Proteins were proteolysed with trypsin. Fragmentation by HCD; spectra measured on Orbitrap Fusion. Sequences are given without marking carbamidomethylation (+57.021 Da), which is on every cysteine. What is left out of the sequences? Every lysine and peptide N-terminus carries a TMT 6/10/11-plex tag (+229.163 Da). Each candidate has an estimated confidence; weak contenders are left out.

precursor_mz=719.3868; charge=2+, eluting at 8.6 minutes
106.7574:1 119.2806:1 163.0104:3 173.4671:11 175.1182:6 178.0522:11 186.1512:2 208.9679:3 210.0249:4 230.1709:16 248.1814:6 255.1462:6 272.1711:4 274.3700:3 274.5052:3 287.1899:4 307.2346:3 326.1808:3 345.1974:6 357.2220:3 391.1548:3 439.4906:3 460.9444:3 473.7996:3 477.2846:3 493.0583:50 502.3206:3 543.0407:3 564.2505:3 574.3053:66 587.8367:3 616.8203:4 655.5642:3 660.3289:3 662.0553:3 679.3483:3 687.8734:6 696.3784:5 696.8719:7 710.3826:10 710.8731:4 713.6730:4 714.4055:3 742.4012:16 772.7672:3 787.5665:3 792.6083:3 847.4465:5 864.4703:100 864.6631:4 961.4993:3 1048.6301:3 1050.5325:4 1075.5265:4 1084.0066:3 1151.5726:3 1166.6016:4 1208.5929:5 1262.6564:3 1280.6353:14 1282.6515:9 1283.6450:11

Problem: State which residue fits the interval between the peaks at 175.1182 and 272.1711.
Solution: That is a gap of 97.0529, so it matches proline (P) (residue mass 97.0528).

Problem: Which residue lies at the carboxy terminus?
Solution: Arginine, written R.

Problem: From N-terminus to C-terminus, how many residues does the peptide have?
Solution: Residue count: 13.

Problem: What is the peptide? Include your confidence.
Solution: {"GTADPAPAANAPR": "98%"}

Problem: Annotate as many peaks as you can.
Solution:
  175.1182 y1
  230.1709 whole tag
  255.1462 y2-NH3
  272.1711 y2
  287.1899 b1
  326.1808 y3-NH3
  574.3053 b4
  679.3483 y7-NH3
  696.3784 y7
  710.3826 parent-H2O^2
  710.8731 parent-NH3^2
  742.4012 b6
  847.4465 y9-NH3
  864.4703 y9
  961.4993 y10-H2O
  1050.5325 y11
  1151.5726 y12
  1166.6016 b11

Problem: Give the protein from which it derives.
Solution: 1-phosphatidylinositol 4-kinase (CHLRE_05g245550v5, A0A2K3DS70), residues 1005 to 1017.

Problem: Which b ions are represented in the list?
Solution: b1, b4, b6 and b11.

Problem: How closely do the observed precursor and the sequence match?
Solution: Against the calculated m/z of 719.3860, the error is +1.1 ppm.